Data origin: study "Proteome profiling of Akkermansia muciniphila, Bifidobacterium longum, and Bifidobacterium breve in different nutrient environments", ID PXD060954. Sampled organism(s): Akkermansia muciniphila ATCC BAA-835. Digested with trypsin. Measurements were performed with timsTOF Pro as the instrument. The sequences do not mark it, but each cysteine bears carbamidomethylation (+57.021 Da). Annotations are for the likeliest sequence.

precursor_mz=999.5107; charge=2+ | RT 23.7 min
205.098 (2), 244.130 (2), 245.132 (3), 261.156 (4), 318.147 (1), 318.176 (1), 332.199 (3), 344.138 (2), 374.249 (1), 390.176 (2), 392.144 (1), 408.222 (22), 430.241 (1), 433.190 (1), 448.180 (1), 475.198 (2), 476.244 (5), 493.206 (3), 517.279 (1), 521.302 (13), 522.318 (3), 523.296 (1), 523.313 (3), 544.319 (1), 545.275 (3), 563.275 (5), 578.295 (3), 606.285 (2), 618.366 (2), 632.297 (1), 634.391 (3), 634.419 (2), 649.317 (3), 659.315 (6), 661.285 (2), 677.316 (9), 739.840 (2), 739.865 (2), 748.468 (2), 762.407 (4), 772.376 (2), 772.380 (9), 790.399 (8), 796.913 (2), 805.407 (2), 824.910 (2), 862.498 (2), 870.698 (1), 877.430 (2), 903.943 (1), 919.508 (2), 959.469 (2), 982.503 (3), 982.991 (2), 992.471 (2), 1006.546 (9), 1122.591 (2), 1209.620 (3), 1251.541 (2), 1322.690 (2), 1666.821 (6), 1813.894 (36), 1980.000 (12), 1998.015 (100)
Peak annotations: y2 (261.16), y3 (408.22), y4 (521.30), y5 (634.39), y7 (862.50), y8 (919.51), y9 (1006.55), y15²⁺ (805.41), y16 (1666.82), y17 (1813.89), b3 (332.20), b5 (476.24), b6 (563.28), b7 (677.32), b8 (790.40), b9 (877.43), b10 (992.47), b13 (1251.54), y2-NH3 (244.13), y16-H2O²⁺ (824.91), b6-H2O (545.28), b7-H2O (659.32), b8-H2O (772.38), a8 (762.41), precursor (1998.02), int FG (205.10)
Candidate peptides: {"AIFGSSNLSDSGDLLIFNK": "almost certain"}
Formula: C89H140N22O30
Error: -1.9 ppm
Explained intensity: 76%
Backbone bonds with an ion: 16 of 18
Protein: AMP-dependent synthetase and ligase (Amuc_1720, B2UMI2)
Observed mass: 1997.007 Da